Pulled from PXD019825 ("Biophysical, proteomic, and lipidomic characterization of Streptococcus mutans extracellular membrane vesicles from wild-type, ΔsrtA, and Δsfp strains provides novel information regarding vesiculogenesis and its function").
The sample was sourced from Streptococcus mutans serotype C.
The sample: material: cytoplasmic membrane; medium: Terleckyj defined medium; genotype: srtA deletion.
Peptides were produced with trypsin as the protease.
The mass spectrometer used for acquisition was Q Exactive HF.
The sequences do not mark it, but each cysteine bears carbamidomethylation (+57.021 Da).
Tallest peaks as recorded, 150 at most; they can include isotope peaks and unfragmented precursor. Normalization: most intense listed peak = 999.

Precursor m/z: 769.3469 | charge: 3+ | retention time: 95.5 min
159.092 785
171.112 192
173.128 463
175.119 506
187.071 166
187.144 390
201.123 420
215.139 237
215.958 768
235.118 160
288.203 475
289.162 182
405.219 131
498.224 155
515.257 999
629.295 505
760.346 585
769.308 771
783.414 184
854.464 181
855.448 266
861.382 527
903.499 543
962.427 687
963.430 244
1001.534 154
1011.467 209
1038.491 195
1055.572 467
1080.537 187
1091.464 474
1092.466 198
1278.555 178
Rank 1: GLGEMNADQLWETTMNPENR
Confidence: 0.90
Theoretical neutral mass: 2305.0103 Da
Precursor error: +3.7 ppm
Explained intensity: 51%
Cleavages seen: 9 of 19
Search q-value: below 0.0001
From protein: DNA topoisomerase 4 subunit B (parE, A0AAX1K4A9)
Residues: 584-603
Measured neutral mass: 2305.019 Da
Order not shown by the fragments: G1-L2, G3-W11, P17-E18
Peak annotations: immonium W 159.092, b2+ 171.112, y1+ 175.119, int(GE) 187.071, y2+ 289.162, y4-NH3+ 498.224, y4+ 515.257, y5+ 629.295, y6+ 760.346, y7+ 861.382, y8+ 962.427, y8+ isotope 963.430, b10-H2O+ 1011.467, y9+ 1091.464, y9+ isotope 1092.466